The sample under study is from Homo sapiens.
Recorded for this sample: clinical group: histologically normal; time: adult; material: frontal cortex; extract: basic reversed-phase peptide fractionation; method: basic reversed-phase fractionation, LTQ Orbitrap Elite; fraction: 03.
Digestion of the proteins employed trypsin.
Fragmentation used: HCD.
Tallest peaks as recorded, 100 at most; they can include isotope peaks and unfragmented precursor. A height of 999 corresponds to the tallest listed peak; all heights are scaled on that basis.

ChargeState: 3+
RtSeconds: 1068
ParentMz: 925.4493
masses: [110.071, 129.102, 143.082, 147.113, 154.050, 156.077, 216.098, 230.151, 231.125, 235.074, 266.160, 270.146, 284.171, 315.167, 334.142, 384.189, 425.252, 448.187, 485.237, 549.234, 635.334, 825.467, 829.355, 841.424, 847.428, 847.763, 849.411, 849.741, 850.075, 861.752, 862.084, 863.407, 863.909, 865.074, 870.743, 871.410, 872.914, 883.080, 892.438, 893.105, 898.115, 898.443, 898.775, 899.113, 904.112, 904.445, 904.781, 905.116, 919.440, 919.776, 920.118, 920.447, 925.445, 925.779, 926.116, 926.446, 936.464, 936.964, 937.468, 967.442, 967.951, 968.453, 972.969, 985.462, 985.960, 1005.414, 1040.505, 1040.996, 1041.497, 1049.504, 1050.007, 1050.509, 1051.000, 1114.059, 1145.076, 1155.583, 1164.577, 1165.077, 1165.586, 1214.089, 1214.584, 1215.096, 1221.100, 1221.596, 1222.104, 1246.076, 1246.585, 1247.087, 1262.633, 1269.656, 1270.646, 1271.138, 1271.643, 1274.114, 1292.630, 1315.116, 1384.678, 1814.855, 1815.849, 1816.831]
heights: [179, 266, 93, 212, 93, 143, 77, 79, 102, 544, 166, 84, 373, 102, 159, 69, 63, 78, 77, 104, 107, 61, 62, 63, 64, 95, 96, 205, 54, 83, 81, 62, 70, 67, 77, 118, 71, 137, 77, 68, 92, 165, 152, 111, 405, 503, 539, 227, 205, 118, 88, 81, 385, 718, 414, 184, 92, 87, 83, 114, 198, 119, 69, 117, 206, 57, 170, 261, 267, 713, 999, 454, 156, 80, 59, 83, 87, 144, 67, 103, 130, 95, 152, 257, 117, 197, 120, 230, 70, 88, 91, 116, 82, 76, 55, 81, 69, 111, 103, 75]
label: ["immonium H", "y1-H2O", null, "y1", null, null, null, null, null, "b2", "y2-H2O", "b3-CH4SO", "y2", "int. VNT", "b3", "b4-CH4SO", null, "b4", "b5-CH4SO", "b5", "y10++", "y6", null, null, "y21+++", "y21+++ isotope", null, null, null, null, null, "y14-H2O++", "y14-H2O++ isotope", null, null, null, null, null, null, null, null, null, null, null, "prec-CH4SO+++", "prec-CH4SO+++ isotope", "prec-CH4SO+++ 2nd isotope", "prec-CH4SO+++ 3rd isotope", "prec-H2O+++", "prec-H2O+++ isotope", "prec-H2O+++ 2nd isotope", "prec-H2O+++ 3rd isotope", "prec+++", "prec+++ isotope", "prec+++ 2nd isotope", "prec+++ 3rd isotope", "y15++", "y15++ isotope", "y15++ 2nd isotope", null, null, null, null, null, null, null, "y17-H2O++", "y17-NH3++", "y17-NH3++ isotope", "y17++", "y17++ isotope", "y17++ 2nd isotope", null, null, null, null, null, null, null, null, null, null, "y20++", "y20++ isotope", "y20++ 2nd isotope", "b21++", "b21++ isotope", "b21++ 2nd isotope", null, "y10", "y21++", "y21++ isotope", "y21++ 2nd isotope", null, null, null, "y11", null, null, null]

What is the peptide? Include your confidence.
#1 SM[Oxidation]VNTKPEKTEEDSEEVREQKHK, probability 99%